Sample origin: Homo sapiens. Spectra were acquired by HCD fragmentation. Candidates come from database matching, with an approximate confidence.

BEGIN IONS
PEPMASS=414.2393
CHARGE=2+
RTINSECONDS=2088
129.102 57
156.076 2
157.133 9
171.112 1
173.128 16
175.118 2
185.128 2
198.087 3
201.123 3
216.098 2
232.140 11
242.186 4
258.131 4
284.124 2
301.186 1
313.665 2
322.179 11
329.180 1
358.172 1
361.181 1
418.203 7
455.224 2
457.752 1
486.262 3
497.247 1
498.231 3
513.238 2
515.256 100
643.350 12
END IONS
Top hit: ALKPGEGR
Estimated probability: 99%
PTMs: none; Share of listed intensity explained: 64%; Cleavages seen: 6 of 7; From protein: Tripartite motif-containing protein 29 (TRIM29, Q14134); Protein positions: 59-66; Observed mass: 826.464 Da
Peak labels:
515.256: y5+
643.350: y6+
322.179: y6++
232.140: y2+
157.133: a2+
418.203: y4+
258.131: y5++
242.186: internal-LK
498.231: y5-NH3+
313.665: y6-NH3++
185.128: b2+
175.118: y1+
284.124: internal-PGE
497.247: y5-H2O+
361.181: y3+